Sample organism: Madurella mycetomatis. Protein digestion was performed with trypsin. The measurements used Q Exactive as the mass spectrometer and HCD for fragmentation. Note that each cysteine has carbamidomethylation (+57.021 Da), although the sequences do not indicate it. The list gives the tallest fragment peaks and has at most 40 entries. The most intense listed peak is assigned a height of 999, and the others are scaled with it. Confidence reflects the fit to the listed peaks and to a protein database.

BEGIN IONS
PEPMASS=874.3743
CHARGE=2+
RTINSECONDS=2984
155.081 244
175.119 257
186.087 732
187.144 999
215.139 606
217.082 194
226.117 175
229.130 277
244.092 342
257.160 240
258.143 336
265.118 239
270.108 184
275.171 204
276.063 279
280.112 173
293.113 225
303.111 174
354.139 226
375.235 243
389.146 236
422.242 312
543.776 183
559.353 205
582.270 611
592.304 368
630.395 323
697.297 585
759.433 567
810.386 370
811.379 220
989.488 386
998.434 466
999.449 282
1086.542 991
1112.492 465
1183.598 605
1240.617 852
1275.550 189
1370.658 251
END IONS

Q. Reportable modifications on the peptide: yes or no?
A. No, none to report.

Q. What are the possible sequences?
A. GAGADTYNGMLDCFQK
Conf.: very strong
Other possibilities: none in contention

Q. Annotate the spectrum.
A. 186.087 is b3+ | 582.270 is y4+ | 697.297 is y5+ | 998.434 is y8+ | 1112.492 is y9+ | 810.386 is y6+ | 244.092 is int GAD | 258.143 is y2-NH3+ | 422.242 is y3+ | 257.160 is y2-H2O+ | 389.146 is int LDC | 354.139 is b5-H2O+ | 275.171 is y2+ | 1275.550 is y10+ | 303.111 is int NGM